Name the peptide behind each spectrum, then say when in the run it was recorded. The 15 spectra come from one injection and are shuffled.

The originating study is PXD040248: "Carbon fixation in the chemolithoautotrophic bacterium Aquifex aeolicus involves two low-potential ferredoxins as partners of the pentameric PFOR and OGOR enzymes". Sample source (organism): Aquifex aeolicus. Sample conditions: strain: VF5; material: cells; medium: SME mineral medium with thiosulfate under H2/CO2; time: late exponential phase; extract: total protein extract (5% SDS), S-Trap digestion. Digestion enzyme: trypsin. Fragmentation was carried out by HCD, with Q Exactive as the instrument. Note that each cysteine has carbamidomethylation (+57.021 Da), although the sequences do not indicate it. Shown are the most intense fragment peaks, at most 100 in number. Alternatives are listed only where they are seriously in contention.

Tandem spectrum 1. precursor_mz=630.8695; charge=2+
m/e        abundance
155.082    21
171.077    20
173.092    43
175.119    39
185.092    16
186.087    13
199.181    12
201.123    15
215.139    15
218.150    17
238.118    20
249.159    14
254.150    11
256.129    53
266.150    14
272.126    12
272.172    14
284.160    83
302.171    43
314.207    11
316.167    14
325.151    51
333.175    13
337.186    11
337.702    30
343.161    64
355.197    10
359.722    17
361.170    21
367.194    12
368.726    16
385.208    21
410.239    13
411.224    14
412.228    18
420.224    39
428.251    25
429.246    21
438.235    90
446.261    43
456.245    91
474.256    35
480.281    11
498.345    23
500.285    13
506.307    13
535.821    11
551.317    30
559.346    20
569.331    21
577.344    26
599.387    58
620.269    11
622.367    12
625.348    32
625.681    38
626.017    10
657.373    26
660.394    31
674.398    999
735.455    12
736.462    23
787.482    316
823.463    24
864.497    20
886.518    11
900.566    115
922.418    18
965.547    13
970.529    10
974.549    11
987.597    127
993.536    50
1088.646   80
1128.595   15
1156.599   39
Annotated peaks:
- y1 +R, 175.119
- y4 +FLA, 506.307
- y5 +A, 577.344
- y6 +P, 674.398
- y6 2+, 337.702
- y7 +I, 787.482
- y8 +L, 900.566
- y9 +S, 987.597
- y10 +T, 1088.646
- b2 +AT, 173.092
- b4 +TS, 361.170
- b5 +L, 474.256
- y6-NH3, 657.373
- y10-H2O 2+, 535.821
- b2-H2O, 155.082
- b3-H2O, 256.129
- b4-H2O, 343.161
- b5-H2O, 456.245
- b6-H2O, 569.331
- a4, 333.175
- a5, 446.261
- int. SL, 201.123
- int. TSL-H2O, 284.160
- int. TSL, 302.171
- int. SLI, 314.207
- int. PAF, 316.167
- int. IPAF, 429.246
- int. PAFLA, 500.285
Likeliest peptide: ATTSLIPAFLAR
Certainty: very strong
Could also be: none in contention
Retention time: 129.6 min

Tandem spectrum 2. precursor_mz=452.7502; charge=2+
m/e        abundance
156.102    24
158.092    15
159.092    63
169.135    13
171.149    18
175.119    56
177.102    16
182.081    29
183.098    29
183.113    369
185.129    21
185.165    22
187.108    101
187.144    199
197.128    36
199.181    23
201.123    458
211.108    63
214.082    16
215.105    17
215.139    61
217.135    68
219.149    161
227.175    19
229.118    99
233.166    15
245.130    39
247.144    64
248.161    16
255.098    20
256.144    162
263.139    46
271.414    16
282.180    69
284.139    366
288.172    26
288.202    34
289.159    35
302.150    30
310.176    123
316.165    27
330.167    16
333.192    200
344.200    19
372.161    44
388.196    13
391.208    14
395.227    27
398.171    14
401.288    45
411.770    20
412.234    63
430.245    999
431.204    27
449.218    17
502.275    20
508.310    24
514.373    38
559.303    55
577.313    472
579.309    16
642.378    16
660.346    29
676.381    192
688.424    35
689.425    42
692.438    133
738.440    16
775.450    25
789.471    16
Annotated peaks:
- y2 +WK, 333.192
- y3 +P, 430.245
- y4 +F, 577.313
- y4 2+, 289.159
- y5 +V, 676.381
- y6 +V, 775.450
- b2 +EV, 229.118
- y2-NH3, 316.165
- y3-H2O, 412.234
- y4-H2O, 559.303
- b2-H2O, 211.108
- b3-H2O, 310.176
- a2, 201.123
- int. FP-CO, 217.135
- int. VF-CO, 219.149
- int. FP, 245.130
- int. VF, 247.144
- int. PW-CO, 256.144
- int. PW, 284.139
- int. FPW, 431.204
- imm W, 159.092
Likeliest peptide: EVVFPWK
Certainty: very strong
Could also be: none in contention
Retention time: 105.0 min

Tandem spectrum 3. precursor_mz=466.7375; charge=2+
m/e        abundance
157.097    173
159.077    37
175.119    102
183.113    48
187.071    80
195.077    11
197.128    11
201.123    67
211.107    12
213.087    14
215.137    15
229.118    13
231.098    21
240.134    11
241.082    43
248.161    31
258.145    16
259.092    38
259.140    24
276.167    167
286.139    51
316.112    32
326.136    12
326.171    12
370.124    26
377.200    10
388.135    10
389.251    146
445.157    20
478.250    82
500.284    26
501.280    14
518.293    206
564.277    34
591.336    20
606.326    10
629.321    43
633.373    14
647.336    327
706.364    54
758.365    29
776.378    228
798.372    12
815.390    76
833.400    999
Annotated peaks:
- y1 +R, 175.119
- y2 +T, 276.167
- y3 +I, 389.251
- y4 +E, 518.293
- y5 +E, 647.336
- y6 +E, 776.378
- y7 +G, 833.400
- b2 +VG, 157.097
- b3 +E, 286.139
- y2-NH3, 259.140
- y4-H2O, 500.284
- y5-H2O, 629.321
- y7-H2O, 815.390
- a3, 258.145
- int. GE-CO, 159.077
- int. GE, 187.071
- int. IT-H2O, 197.128
- int. IT, 215.137
- int. EE-CO, 231.098
- int. EE-H2O, 241.082
- int. EE, 259.092
- int. GEE, 316.112
- int. EEE-H2O, 370.124
- int. EEE, 388.135
- int. GEEE, 445.157
Likeliest peptide: VGEEEITR
Certainty: very strong
Could also be: none in contention
Retention time: 28.1 min

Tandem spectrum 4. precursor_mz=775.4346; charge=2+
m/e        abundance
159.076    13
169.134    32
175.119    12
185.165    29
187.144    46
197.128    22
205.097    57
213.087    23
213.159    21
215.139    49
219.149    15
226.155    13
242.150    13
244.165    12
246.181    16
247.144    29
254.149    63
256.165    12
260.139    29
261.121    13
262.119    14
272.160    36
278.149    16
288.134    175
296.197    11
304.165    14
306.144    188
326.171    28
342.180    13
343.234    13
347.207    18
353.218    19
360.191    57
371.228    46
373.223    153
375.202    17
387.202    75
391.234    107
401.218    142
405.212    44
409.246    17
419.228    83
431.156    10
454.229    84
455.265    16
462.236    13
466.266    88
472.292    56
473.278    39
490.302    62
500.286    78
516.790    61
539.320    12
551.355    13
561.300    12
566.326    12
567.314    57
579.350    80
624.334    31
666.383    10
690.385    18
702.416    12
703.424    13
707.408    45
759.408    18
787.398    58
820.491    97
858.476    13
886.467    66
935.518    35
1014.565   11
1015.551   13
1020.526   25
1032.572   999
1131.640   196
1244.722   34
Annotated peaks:
- y2 +VK, 246.181
- y3 +Y, 409.246
- y4 +G, 466.266
- y5 +I, 579.350
- y6 +Q, 707.408
- y7 +I, 820.491
- y8 +D, 935.518
- y9 +P, 1032.572
- y9 2+, 516.790
- y10 +V, 1131.640
- y10 2+, 566.326
- y11 +I, 1244.722
- b2 +FG, 205.097
- b3 +T, 306.144
- b4 +I, 419.228
- y3-H2O, 391.234
- y6-NH3, 690.385
- y9-H2O, 1014.565
- y9-NH3, 1015.551
- b3-H2O, 288.134
- b4-H2O, 401.218
- b5-H2O, 500.286
- a3, 278.149
- int. GT, 159.076
- int. VP-CO, 169.134
- int. IV-CO, 185.165
- int. TI-CO, 187.144
- int. VP, 197.128
- int. PD, 213.087
- int. IV, 213.159
- int. TI, 215.139
- int. IQ, 242.150
- int. GTI-H2O, 254.149
- int. GTI, 272.160
- int. PDI, 326.171
- int. GTIV, 371.228
- int. PDIQ, 454.229
- int. QIGY, 462.236
- int. PDIQI, 567.314
- int. PDIQIG, 624.334
Likeliest peptide: FGTIVPDIQIGYVK
Certainty: very strong
Could also be: none in contention
Retention time: 131.9 min

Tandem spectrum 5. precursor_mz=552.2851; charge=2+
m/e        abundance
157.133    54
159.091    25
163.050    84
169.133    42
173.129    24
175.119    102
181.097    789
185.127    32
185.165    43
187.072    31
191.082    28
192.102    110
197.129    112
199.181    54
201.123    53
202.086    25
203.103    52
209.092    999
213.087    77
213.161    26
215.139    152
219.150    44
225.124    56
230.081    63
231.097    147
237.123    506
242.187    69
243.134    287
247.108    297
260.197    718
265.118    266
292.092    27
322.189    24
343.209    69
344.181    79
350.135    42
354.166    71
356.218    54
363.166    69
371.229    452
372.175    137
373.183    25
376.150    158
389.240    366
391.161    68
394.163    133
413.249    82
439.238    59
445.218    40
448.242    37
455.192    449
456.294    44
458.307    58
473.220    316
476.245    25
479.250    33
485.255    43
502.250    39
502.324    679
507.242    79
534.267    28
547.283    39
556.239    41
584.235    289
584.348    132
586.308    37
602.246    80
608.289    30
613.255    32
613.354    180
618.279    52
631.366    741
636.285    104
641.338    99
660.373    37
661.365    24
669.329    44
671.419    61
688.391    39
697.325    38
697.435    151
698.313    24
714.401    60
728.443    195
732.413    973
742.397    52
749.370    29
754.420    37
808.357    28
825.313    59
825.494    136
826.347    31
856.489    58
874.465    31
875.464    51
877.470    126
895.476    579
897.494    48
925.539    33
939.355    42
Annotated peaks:
- y2 +IK, 260.197
- y3 +E, 389.240
- y4 +I, 502.324
- y5 +E, 631.366
- y6 +T, 732.413
- y7 +Y, 895.476
- y7 2+, 448.242
- b2 +(pyro)-QP, 209.092
- b5 +YTE, 602.246
- y2-H2O, 242.187
- y3-H2O, 371.229
- y5-H2O, 613.354
- y6-H2O, 714.401
- y7-H2O, 877.470
- y7-H2O 2+, 439.238
- b2-H2O, 191.082
- b4-H2O, 455.192
- b5-H2O, 584.235
- b6-H2O, 697.325
- a2, 181.097
- int. TE-CO, 203.103
- int. TE-H2O, 213.087
- int. EI-CO, 215.139
- int. EI-H2O, 225.124
- int. TE, 231.097
- int. YT-CO, 237.123
- int. EI, 243.134
- int. YT-H2O, 247.108
- int. YT, 265.118
- int. TEI, 344.181
- int. EIE-H2O, 354.166
- int. IEI, 356.218
- int. EIE, 372.175
- int. YTE-H2O, 376.150
- int. YTE, 394.163
- int. YTEI, 507.242
Likeliest peptide: (pyro)-QPYTEIEIK
Certainty: very strong
Could also be: none in contention
Retention time: 112.0 min

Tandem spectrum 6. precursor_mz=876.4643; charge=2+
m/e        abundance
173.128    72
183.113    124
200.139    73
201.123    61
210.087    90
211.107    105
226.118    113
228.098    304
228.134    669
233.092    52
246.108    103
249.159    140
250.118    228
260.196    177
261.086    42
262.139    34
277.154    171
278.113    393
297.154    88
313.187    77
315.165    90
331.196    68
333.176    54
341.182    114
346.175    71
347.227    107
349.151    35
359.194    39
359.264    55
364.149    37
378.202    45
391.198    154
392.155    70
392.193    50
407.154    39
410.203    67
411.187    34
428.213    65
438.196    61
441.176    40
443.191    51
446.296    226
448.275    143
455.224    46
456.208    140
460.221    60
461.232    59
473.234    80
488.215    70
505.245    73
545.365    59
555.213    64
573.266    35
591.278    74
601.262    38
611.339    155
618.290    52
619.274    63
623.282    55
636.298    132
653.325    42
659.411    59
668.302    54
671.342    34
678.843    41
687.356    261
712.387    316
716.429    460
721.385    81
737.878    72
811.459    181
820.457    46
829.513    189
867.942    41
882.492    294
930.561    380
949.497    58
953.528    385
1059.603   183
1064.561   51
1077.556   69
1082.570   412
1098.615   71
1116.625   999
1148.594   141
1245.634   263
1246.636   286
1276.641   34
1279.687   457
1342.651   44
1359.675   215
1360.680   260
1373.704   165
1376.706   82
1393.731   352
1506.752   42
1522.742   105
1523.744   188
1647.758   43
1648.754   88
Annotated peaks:
- y2 +LK, 260.196
- y3 +V, 359.264
- y4 +S, 446.296
- y5 +V, 545.365
- y6 +N, 659.411
- y7 +G, 716.429
- y8 +I, 829.513
- y9 +T, 930.561
- y10 +E, 1059.603
- y11 +G, 1116.625
- y12 +Y, 1279.687
- y13 +N, 1393.731
- b3 +ASS, 246.108
- b4 +L, 359.194
- b5 +N, 473.234
- b6 +Y, 636.298
- y11-H2O, 1098.615
- y13-NH3, 1376.706
- b3-H2O, 228.098
- b4-H2O, 341.182
- b5-H2O, 455.224
- b5-NH3, 456.208
- b6-H2O, 618.290
- b6-NH3, 619.274
- a4, 331.196
- precursor-NH3 2+, 867.942
- int. SLN-H2O, 297.154
- int. SLN, 315.165
Likeliest peptide: ASSLNYGETIGNVSVLK
Certainty: very strong
Could also be: none in contention
Further peaks fit a co-eluting peptide: INYNYEAAVTYTSLK/2 at m/z 875.44, with b2 228.134, y3 347.227, b3 391.198, y4 448.275, y5 611.339, b5 668.302, y6 712.387, y7 811.459, y8 882.492, y9 953.528, y10 1082.570, y11 1245.634, y12 1359.675, y13 1522.742
Retention time: 116.4 min

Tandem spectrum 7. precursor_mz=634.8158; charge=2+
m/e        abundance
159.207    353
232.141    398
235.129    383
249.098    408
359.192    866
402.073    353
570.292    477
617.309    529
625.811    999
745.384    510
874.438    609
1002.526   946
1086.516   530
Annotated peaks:
- y2 +GR, 232.141
- y7, 745.384
- y8 +E, 874.438
- y9 +K, 1002.526
- y10 2+ +H, 570.292
- b2-H2O, 249.098
- precursor-H2O 2+, 625.811
Likeliest peptide: EHKEGDVIEGR
Certainty: very strong
Could also be: none in contention
Retention time: 13.8 min

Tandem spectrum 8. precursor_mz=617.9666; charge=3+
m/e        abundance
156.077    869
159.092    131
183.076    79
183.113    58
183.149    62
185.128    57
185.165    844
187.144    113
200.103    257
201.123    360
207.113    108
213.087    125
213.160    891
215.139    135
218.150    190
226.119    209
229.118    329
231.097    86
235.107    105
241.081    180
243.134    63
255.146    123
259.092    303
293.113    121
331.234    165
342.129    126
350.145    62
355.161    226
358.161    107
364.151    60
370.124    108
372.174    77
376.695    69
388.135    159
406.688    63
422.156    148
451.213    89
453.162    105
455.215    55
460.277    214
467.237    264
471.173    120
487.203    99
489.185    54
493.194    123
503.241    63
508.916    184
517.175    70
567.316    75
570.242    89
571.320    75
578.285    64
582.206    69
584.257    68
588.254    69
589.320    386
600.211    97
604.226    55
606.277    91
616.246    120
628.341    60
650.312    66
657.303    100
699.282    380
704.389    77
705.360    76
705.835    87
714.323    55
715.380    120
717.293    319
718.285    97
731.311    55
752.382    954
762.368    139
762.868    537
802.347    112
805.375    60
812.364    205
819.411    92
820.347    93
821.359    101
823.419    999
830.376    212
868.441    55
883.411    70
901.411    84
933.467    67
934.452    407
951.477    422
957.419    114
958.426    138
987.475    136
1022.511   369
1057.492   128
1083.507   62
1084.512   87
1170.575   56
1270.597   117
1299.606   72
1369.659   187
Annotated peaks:
- y2 +AK, 218.150
- y3 +L, 331.234
- y4 +E, 460.277
- y5 +E, 589.320
- y6 +Y, 752.382
- y6 2+, 376.695
- y7 +A, 823.419
- y8 +Q, 951.477
- y9 +A, 1022.511
- b2 +VE, 229.118
- b3 +E, 358.161
- b4 +E, 487.203
- b5 +E, 616.246
- b6 +T, 717.293
- b7 +L, 830.376
- b8 +A, 901.411
- y8-H2O, 933.467
- y8-NH3, 934.452
- y8-H2O 2+, 467.237
- b6-H2O, 699.282
- b7-H2O, 812.364
- b8-H2O, 883.411
- a2, 201.123
- a5, 588.254
- int. AYE, 364.151
- int. EEE-H2O, 370.124
- int. EEL, 372.174
- int. EEE, 388.135
- int. YEE, 422.156
- int. EEET, 489.185
- int. AYEE, 493.194
- int. EEEE, 517.175
Likeliest peptide: VEEEETLAQAYEELAK
Certainty: very strong
Could also be: none in contention
Retention time: 131.0 min

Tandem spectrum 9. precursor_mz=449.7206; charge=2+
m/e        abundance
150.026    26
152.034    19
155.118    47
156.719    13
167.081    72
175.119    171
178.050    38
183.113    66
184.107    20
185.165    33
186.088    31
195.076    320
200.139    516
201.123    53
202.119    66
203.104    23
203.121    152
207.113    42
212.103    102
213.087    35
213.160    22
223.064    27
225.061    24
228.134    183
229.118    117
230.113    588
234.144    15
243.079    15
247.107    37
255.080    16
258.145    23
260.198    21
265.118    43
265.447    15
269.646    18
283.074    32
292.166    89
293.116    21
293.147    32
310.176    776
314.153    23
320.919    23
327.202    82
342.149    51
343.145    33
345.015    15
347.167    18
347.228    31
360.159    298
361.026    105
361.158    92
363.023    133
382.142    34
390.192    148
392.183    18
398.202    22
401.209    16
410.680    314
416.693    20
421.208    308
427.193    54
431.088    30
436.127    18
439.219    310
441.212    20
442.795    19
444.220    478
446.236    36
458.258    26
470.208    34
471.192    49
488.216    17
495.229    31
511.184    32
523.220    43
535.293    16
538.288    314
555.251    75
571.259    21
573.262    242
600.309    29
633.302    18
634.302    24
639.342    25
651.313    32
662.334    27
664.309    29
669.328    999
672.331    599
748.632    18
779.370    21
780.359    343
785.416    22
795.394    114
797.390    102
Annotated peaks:
- y2 +YK, 310.176
- y3 +E, 439.219
- y4 +V, 538.288
- y4 2+, 269.646
- y5 +M, 669.328
- y6 +Q, 797.390
- b2 +TQ, 230.113
- b3 +M, 361.158
- y2-H2O, 292.166
- y2-NH3, 293.147
- y3-H2O, 421.208
- y5-H2O, 651.313
- y6-H2O, 779.370
- y6-NH3, 780.359
- y6-H2O 2+, 390.192
- b2-H2O, 212.103
- b2-NH3, 213.087
- b3-H2O, 343.145
- b5-H2O, 571.259
- a2, 202.119
- precursor-NH3 2+, 441.212
- int. VE-CO, 201.123
- int. VE, 229.118
- int. EY-CO, 265.118
- int. EY, 293.116
- int. MVE-H2O, 342.149
- int. MVE, 360.159
- int. VEY, 392.183
- int. QMVE, 488.216
- int. MVEY, 523.220
Likeliest peptide: TQMVEYK
Certainty: very strong
Could also be: none in contention
Retention time: 28.6 min

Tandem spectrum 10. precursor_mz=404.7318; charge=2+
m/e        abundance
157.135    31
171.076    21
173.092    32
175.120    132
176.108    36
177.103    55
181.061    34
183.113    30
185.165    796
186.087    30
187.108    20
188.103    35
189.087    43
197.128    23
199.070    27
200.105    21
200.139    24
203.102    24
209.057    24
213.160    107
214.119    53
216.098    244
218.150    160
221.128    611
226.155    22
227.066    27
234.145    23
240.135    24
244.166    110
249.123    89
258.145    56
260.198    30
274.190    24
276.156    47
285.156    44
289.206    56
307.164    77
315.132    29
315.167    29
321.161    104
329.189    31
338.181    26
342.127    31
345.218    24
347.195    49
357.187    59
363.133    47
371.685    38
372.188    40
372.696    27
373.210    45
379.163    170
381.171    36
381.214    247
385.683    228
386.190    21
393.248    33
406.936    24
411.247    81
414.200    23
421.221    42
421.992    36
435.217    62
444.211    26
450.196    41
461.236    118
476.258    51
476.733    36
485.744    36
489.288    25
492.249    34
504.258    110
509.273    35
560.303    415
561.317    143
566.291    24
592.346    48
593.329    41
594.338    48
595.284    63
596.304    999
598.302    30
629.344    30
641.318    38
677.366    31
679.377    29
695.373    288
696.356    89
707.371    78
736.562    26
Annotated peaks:
- y2 +AK, 218.150
- y3 +Y, 381.214
- y4 +Q, 509.273
- y5 +S, 596.304
- y6 +V, 695.373
- b2 +LV, 213.160
- y2-H2O, 200.139
- y4-NH3, 492.249
- y6-H2O, 677.366
- a2, 185.165
- int. VSQ, 315.167
- int. SQY, 379.163
- int. SQYA, 450.196
Likeliest peptide: LVSQYAK
Certainty: very strong
Could also be: none in contention
Retention time: 19.0 min

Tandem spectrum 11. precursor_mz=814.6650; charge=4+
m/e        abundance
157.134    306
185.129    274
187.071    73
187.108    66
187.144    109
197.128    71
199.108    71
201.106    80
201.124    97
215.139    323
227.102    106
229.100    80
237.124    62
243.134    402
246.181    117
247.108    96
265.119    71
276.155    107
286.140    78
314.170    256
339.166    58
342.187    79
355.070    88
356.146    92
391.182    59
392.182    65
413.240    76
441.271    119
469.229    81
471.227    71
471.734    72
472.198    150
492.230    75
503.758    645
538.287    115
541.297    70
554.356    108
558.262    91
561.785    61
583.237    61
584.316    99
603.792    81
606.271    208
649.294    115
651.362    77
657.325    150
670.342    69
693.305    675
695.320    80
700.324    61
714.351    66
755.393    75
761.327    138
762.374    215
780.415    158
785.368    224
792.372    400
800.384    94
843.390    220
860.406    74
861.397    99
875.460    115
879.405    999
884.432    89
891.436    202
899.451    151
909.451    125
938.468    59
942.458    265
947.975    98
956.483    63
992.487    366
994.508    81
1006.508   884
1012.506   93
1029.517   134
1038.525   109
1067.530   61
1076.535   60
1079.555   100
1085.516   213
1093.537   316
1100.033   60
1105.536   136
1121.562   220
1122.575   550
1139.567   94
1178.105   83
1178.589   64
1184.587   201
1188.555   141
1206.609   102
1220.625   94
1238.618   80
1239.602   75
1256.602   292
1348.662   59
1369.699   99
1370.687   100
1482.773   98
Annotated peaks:
- y2 +VK, 246.181
- y4 +YE, 538.287
- y6 +EL, 780.415
- y7 +E, 909.451
- y8 +P, 1006.508
- y8 2+, 503.758
- y11 +YTV, 1369.699
- y12 +I, 1482.773
- y19 2+, 1122.575
- b2 +AI, 185.129
- b3 +E, 314.170
- b4 +V, 413.240
- b6 +GA, 541.297
- b7 +E, 670.342
- b8 +D, 785.368
- b9 +V, 884.432
- b23 2+, 1238.618
- y7-H2O, 891.436
- b20-NH3 2+, 1067.530
- a2, 157.134
- int. EVG, 286.140
- int. PEE, 356.146
- int. YEV, 392.182
- int. PEEL, 469.229
- int. PGEEVH, 649.294
Likeliest peptide: AIEVGAEDVQPGEEVHIIYTVPEELYEVK
Certainty: very strong
Could also be: none in contention
Retention time: 136.8 min

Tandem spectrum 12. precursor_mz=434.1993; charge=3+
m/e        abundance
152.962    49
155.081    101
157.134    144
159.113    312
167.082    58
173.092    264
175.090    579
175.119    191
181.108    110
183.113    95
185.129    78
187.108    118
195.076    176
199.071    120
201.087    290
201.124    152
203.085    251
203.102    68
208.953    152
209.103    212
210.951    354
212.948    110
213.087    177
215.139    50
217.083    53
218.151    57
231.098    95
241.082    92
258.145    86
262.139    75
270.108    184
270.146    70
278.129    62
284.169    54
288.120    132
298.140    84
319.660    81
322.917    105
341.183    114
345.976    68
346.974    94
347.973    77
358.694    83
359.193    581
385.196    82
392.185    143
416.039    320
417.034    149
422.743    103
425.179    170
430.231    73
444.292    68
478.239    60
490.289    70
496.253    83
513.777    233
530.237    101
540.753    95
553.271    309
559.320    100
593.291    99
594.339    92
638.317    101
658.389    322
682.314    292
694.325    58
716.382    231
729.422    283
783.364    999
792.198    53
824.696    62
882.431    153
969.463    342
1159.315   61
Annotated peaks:
- y2 +DK, 262.139
- y3 +P, 359.193
- y4 +H, 496.253
- y5 +G, 553.271
- y6 +E, 682.314
- y7 +T, 783.364
- y7 2+, 392.185
- y8 +V, 882.431
- y9 +S, 969.463
- b2 +MA, 203.085
- y3-H2O, 341.183
- y4-H2O, 478.239
- y10-H2O 2+, 540.753
- a2, 175.090
- int. AES-H2O, 270.108
- int. AES, 288.120
- int. TEGH, 425.179
Likeliest peptide: MAESVTEGHPDK
Certainty: very strong
Could also be: none in contention
Retention time: 17.0 min

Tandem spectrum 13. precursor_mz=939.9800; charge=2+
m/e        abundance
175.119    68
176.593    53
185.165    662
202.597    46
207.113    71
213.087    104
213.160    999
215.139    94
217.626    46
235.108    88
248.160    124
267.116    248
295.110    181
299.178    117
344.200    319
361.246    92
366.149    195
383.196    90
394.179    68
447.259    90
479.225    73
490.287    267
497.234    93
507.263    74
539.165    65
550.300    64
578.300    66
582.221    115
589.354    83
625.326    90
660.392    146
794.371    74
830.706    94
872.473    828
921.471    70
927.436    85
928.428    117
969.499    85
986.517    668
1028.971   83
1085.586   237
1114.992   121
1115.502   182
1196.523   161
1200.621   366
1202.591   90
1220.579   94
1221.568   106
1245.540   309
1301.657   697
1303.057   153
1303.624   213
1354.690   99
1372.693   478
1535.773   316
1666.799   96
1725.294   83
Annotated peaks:
- y2 +TK, 248.160
- y3 +L, 361.246
- y4 +E, 490.287
- y5 +V, 589.354
- y6 +A, 660.392
- y8 +PD, 872.473
- y9 +N, 986.517
- y10 +V, 1085.586
- y11 +D, 1200.621
- y12 +T, 1301.657
- y13 +A, 1372.693
- y15 +MY, 1666.799
- b2 +LV, 213.160
- b3 +M, 344.200
- b4 +Y, 507.263
- b5 +A, 578.300
- b7 +TD, 794.371
- y13-H2O, 1354.690
- a2, 185.165
- int. YA-CO, 207.113
- int. PD, 213.087
- int. LT, 215.139
- int. YA, 235.108
- int. MY-CO, 267.116
- int. MY, 295.110
- int. MYA, 366.149
- int. VMY, 394.179
Likeliest peptide: LVMYATDVNPDAVELTK
Certainty: very strong
Could also be: none in contention
Retention time: 124.4 min

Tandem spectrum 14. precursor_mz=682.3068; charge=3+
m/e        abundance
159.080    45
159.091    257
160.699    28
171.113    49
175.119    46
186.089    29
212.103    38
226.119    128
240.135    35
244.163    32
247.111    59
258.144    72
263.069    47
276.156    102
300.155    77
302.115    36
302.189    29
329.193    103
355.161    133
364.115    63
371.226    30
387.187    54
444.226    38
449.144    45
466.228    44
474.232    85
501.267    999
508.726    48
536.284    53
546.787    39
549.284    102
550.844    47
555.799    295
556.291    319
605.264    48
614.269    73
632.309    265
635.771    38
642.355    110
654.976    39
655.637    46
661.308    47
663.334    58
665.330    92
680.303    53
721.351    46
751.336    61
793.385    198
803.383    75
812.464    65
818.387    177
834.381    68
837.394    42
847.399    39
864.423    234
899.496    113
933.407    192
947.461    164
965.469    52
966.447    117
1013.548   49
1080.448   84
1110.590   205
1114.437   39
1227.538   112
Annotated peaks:
- y2 +EK, 276.156
- y4 +PQ, 501.267
- y5 +M, 632.309
- y6 +W, 818.387
- y7 +D, 933.407
- y8 +M(ox), 1080.448
- b2 +IG, 171.113
- b3 +E, 300.155
- b5 +VH, 536.284
- b6 +E, 665.330
- b8 +GA, 793.385
- b9 +A, 864.423
- b10 +T, 965.469
- b12 +M(ox)D, 1227.538
- b12 2+, 614.269
- y2-H2O, 258.144
- y3-NH3, 387.187
- b10-H2O, 947.461
- b10-H2O 2+, 474.232
- b12-H2O 2+, 605.264
- int. PQ, 226.119
- int. M(ox)D, 263.069
- int. DW, 302.115
- int. PQE, 355.161
- int. TM(ox)D, 364.115
- imm W, 159.091
Likeliest peptide: IGEVHEGAATM(ox)DWMPQEK
Certainty: very strong
Could also be: none in contention
Retention time: 85.9 min

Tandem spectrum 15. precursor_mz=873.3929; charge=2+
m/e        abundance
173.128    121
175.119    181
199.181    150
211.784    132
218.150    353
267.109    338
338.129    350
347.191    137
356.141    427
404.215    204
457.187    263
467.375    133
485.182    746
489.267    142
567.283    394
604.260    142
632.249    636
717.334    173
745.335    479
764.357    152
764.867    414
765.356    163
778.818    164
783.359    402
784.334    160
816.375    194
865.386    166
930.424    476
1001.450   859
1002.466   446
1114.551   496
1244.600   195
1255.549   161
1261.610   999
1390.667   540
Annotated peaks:
- y2 +AK, 218.150
- y3 +E, 347.191
- y4 +G, 404.215
- y5 +Y, 567.283
- y7 +TD, 783.359
- y8 +F, 930.424
- y9 +A, 1001.450
- y10 +I, 1114.551
- y11 +F, 1261.610
- y12 +E, 1390.667
- y13 2+ +H, 764.357
- b3 +MSH, 356.141
- b4 +E, 485.182
- b5 +F, 632.249
- b6 +I, 745.335
- b7 +A, 816.375
- y7-H2O, 765.356
- y11-NH3, 1244.600
- b3-H2O, 338.129
- a4, 457.187
- a5, 604.260
- int. HE, 267.109
Likeliest peptide: MSHEFIAFTDYGEAK
Certainty: very strong
Could also be: none in contention
Retention time: 104.7 min